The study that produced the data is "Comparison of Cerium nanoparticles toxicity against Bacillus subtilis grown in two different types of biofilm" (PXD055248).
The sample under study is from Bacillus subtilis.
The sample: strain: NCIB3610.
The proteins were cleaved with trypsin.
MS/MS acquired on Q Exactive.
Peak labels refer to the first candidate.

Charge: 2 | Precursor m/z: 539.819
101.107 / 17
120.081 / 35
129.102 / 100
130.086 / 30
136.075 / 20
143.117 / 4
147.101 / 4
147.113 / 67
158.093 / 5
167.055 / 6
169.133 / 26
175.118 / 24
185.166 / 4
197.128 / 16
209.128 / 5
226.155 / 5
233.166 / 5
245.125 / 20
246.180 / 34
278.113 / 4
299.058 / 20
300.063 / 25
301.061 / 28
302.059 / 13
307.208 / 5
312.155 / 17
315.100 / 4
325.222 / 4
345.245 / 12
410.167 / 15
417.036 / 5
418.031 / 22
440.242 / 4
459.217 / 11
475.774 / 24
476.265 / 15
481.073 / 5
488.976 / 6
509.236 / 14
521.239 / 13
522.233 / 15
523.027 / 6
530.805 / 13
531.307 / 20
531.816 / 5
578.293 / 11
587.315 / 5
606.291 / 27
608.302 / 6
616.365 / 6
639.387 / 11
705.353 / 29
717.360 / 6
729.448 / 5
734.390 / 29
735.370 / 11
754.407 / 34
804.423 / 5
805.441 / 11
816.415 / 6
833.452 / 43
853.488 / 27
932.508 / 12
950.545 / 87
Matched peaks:
- 147.113: y1
- 246.180: y2
- 345.245: y3
- 639.387: y5
- 754.407: y6
- 853.488: y7
- 950.545: y8
- 475.774: y8^2
- 226.155: b2
- 325.222: b3
- 440.242: b4
- 587.315: b5
- 734.390: b6
- 833.452: b7
- 932.508: b8
- 129.102: y1-H2O
- 130.086: y1-NH3
- 209.128: b2-NH3
- 307.208: b3-H2O
- 717.360: b6-NH3
- 816.415: b7-NH3
- 101.107: a1
- 530.805: p-H2O^2
- 531.307: p-NH3^2
- 169.133: int. PV-CO
- 197.128: int. PV
- 312.155: int. PVD
- 410.167: int. DFF
- 509.236: int. VDFF
- 606.291: int. PVDFF
- 705.353: int. PVDFFV
- 120.081: imm. F
Top candidate: KPVDFFVVK
Confidence: very strong, 99%
Mods: none
Molecular formula: C54H83N11O12
Calculated mass: 1077.6223 Da
Share of listed intensity explained: 69%
Backbone bonds with an ion: 8 of 8
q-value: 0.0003
Source protein: Phenylalanine--tRNA ligase beta subunit (pheT, P17922)
Location: 618-626
Residues the ladder does not order: none